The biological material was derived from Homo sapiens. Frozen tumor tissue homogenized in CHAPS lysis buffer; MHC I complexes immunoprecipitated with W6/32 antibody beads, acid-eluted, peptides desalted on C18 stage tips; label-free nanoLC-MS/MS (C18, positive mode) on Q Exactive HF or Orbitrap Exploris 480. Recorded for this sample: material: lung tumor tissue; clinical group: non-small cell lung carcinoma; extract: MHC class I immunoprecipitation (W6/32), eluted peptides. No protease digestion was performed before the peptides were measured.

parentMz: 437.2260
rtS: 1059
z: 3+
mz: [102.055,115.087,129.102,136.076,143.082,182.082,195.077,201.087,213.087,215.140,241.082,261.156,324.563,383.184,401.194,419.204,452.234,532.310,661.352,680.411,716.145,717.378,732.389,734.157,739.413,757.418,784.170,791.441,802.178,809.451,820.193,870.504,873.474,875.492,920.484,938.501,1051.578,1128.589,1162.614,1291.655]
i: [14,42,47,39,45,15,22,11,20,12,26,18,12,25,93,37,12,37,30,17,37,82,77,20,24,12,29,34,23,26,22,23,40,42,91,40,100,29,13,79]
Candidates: {"EELEEKNKKY": "99%"}
Mods: none
Molecular formula: C57H92N14O21
Precursor error: +0.0 ppm
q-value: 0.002
Protein's organism: Homo sapiens
Measured neutral mass: 1308.656 Da
Order taken from the database: K6-K9
Ion assignments:
182.082	y(1)
680.411	y(5)
809.451	y(6)
938.501	y(7)
1051.578	y(8)
1128.589	b(9)
791.441	y(6)-H2O
920.484	y(7)-H2O
1162.614	y(9)-H2O
241.082	b(2)-H2O
102.055	a(1)
136.076	Imm-Y